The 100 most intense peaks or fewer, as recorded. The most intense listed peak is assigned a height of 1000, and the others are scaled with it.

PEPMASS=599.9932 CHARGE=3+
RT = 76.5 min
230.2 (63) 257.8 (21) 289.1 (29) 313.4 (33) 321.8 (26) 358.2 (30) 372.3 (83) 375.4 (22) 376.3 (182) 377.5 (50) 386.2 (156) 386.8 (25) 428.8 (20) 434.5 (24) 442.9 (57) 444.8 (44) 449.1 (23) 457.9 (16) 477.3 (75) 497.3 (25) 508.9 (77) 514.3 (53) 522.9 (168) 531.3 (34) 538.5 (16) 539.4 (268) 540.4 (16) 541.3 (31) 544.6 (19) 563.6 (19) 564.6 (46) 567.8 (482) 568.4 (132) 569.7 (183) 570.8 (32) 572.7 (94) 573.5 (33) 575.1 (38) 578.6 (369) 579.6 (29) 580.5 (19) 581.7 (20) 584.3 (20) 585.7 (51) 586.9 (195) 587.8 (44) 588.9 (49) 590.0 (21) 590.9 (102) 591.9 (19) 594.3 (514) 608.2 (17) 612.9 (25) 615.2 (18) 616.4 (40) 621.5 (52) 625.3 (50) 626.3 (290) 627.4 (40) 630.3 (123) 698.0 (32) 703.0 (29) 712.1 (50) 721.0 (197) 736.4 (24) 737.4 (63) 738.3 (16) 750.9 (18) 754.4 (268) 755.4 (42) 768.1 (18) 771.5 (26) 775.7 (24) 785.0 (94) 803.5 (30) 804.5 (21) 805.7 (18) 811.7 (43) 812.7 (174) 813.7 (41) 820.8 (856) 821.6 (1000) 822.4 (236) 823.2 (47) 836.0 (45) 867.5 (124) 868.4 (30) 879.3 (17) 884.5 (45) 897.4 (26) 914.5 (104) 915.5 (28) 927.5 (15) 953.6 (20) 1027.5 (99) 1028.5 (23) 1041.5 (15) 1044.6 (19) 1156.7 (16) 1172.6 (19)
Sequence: (+229.16)-QRQEIC(+57.02)QSYK(+229.16) - 99%
Chemical formula: C71[13C]8H130N20[15N]2O23S | Monoisotopic mass: 1796.9609 Da | Error: -1.7 ppm | Explained intensity: 42% | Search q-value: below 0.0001 | Residues the ladder does not order: R2-Q3
Interpreted peaks:
376.3	y_1
539.4	y_2
626.3	y_3
754.4	y_4
914.5	y_5
1027.5	y_6
578.6	y_7(2+)
721.0	y_9(2+)
358.2	b_1
771.5	b_4
386.2	b_4(2+)
884.5	b_5
442.9	b_5(2+)
522.9	b_6(2+)
1172.6	b_7
586.9	b_7(2+)
630.3	b_8(2+)
736.4	y_4-18
737.4	y_4-17
569.7	y_7-18(2+)
497.3	b_2-17
867.5	b_5-17
594.3	p-18(3+)
540.4	y_2 13C
627.4	y_3 13C
738.3	y_4-17 13C
755.4	y_4 13C
868.4	b_5-17 13C
915.5	y_5 13C
1028.5	y_6 13C

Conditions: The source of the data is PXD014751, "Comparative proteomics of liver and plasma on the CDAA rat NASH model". Sample organism: Rattus norvegicus. Sample details: strain: Han Wistar (RjHan:WI); time: 12 weeks on diet; diet: CDAA and CSAA animals mixed in one TMT plex. Proteolytic enzyme: trypsin. Precursors were fragmented using CID; instrument: Orbitrap Fusion Lumos. Fragment masses are of low resolution, good to about 0.5 m/z.